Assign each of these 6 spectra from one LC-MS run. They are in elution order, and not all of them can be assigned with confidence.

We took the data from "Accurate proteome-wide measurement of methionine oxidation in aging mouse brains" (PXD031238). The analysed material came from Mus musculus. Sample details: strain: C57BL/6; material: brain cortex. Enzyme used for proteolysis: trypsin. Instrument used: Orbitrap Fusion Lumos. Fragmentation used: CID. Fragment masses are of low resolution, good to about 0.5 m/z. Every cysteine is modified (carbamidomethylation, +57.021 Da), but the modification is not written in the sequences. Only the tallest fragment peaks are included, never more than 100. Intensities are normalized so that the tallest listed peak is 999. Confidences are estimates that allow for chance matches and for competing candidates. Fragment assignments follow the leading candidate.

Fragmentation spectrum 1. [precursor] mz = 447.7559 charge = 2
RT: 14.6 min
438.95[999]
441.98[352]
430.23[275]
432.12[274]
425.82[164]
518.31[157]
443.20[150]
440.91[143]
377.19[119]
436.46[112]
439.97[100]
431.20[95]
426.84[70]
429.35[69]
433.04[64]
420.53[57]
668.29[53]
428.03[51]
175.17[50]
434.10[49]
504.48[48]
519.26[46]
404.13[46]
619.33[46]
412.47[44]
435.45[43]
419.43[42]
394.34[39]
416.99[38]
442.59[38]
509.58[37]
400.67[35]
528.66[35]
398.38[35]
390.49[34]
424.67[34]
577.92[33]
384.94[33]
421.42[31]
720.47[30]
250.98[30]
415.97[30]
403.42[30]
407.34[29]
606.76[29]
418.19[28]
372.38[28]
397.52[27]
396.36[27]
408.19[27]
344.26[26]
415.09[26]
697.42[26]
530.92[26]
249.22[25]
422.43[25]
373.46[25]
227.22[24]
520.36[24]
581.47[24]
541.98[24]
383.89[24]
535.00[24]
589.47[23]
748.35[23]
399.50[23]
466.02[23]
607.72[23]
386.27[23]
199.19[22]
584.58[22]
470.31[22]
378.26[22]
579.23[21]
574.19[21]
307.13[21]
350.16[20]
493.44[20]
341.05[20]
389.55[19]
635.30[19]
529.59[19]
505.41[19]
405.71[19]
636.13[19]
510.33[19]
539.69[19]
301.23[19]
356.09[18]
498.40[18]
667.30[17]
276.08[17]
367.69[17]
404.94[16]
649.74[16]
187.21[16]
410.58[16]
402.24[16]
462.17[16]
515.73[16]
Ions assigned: none made
Putative IDs: no confident match

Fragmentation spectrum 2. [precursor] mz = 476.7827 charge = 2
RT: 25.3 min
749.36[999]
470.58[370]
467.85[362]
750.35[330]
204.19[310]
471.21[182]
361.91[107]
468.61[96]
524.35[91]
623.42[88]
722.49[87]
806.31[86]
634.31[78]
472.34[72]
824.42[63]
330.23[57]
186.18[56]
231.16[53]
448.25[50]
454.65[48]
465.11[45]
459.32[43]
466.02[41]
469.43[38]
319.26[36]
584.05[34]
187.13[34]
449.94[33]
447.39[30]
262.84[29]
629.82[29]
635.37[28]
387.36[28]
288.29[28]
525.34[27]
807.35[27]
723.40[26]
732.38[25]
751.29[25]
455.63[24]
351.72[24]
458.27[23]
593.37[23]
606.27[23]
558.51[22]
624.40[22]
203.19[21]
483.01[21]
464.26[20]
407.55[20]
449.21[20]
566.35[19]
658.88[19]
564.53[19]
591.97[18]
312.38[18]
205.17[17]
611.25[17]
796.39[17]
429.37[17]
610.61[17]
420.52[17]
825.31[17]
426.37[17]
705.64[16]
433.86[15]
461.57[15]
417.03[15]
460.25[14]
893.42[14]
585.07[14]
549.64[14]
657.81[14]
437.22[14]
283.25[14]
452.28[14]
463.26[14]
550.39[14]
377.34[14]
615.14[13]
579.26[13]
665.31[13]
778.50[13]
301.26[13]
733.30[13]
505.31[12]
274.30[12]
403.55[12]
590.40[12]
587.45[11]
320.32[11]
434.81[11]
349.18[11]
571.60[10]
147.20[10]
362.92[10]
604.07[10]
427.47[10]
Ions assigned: y2 = 288.29 | y3 = 387.36 | y4 = 524.35 | y5 = 623.42 | y6 = 722.49 | y6^2 = 361.91 | b2 = 231.16 | b3 = 330.23 | a2 = 203.19 | parent-18^2 = 467.85 | y4 13C = 525.34 | y5 13C = 624.40 | y6 13C = 723.40
Putative IDs:
* TEVVHVIR, probability 0.90
Backbone bonds with an ion: 5 of 7
Protein's organism: Mus musculus
Order not shown by the fragments: T1-E2, I7-R8

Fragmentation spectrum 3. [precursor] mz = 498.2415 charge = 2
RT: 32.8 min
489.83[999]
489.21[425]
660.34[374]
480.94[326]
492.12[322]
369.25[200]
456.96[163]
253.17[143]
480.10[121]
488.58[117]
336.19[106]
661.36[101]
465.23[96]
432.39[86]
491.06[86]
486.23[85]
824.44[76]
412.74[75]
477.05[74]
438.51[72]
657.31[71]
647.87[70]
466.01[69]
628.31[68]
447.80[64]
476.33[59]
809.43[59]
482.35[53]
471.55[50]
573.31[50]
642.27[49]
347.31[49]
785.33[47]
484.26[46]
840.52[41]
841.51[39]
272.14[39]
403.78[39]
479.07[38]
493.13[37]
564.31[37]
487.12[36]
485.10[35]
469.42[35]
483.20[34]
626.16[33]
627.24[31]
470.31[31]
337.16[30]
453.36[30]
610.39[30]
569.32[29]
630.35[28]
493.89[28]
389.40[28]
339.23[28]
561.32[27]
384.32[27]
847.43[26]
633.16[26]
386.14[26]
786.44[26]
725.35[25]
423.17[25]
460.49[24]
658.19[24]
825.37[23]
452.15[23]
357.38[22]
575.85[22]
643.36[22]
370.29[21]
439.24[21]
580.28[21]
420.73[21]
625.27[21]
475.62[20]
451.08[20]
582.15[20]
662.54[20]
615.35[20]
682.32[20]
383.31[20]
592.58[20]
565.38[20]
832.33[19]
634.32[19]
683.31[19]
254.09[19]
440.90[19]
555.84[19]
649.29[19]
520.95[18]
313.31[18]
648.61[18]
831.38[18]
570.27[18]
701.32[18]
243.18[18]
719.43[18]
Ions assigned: none made
Putative IDs: no reliable match

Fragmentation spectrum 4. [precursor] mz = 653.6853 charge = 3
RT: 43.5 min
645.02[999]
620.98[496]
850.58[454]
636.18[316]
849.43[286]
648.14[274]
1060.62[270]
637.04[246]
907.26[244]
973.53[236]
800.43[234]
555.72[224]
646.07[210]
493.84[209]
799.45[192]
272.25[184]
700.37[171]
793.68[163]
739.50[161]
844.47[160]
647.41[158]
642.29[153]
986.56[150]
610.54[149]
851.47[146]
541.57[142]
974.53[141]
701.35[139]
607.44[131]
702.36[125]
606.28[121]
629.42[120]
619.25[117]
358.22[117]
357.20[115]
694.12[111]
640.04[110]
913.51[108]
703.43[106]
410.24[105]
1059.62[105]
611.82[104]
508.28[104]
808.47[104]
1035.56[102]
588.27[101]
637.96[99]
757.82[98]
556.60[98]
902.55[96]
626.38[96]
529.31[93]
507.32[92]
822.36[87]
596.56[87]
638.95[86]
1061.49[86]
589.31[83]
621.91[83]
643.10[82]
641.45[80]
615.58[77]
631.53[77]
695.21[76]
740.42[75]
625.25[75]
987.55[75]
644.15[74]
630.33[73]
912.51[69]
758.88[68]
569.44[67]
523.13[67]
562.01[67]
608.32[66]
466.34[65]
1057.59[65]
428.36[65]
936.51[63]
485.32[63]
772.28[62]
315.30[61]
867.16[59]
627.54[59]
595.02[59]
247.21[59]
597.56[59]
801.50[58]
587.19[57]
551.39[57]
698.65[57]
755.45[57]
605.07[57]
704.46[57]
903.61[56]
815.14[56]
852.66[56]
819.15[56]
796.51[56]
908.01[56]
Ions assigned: y7 = 849.43 | y8 = 986.56 | y8^2 = 493.84 | y9 = 1057.59 | b6 = 626.38 | b7 = 739.50 | b8 = 902.55 | b9 = 973.53 | b10^2 = 555.72 | b11^2 = 629.42 | b12^2 = 694.12 | b13^2 = 757.82 | b14^2 = 793.68 | b15^2 = 850.58 | b16^2 = 907.26 | y3-17 = 357.20 | b5-17 = 508.28 | b7 13C = 740.42 | b8 13C = 903.61 | b9 13C = 974.53 | y8 13C = 987.55
Putative IDs:
* RVPATTLYAHFEQANIK, probability 0.99
Backbone bonds with an ion: 11 of 16
Protein's organism: Mus musculus
Order not shown by the fragments: R1-T6

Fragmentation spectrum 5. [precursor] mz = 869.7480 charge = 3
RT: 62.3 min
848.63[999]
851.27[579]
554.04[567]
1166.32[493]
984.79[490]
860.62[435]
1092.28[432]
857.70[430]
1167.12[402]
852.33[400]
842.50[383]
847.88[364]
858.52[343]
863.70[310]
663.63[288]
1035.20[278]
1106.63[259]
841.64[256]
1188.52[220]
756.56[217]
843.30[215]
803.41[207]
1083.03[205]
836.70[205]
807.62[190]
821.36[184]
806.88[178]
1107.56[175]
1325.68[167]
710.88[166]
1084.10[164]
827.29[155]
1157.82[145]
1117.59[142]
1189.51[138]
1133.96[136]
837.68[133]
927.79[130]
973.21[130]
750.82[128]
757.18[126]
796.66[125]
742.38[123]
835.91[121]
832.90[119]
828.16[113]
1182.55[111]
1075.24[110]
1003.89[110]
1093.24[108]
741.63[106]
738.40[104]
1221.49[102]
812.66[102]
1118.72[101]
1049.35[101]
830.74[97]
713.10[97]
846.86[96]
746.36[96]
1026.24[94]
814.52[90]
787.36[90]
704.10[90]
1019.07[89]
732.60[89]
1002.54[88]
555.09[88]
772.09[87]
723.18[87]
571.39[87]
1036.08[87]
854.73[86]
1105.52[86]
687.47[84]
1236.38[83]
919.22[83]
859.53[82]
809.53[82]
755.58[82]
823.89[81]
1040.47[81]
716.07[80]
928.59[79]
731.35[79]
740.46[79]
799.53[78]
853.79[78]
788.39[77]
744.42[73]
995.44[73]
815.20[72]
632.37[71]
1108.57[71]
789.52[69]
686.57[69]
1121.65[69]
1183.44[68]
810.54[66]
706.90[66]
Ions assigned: none made
Putative IDs: unassigned

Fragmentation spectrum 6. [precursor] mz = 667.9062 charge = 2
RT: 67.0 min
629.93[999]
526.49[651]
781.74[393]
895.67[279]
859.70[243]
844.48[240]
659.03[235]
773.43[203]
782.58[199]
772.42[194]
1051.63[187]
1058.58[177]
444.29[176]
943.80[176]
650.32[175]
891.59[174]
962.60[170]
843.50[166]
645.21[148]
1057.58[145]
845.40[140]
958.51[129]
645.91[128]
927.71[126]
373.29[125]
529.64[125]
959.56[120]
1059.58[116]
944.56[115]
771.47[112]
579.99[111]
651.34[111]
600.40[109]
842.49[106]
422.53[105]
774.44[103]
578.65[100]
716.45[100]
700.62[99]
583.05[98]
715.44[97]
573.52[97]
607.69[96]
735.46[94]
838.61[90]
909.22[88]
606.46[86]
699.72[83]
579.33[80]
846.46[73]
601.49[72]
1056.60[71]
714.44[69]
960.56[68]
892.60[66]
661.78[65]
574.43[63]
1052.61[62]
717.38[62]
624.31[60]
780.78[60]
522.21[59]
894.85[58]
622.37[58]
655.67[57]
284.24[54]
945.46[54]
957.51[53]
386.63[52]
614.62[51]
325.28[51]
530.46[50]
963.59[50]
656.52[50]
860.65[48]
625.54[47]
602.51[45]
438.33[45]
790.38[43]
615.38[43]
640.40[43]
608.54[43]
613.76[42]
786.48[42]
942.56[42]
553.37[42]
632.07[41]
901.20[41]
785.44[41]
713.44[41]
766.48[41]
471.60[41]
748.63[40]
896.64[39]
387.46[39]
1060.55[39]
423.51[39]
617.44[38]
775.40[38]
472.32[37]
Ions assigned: y3 = 373.29 | y4 = 444.29 | y6 = 600.40 | y7 = 713.44 | y10 = 1051.63 | y10^2 = 526.49 | y11^2 = 583.05 | b3 = 284.24 | b6 = 622.37 | b7 = 735.46 | b9 = 891.59 | b10 = 962.60 | parent-18^2 = 659.03 | b9 13C = 892.60 | b10 13C = 963.59 | y10 13C = 1052.61
Putative IDs:
* GLIPQLIGVAPEK, probability 0.65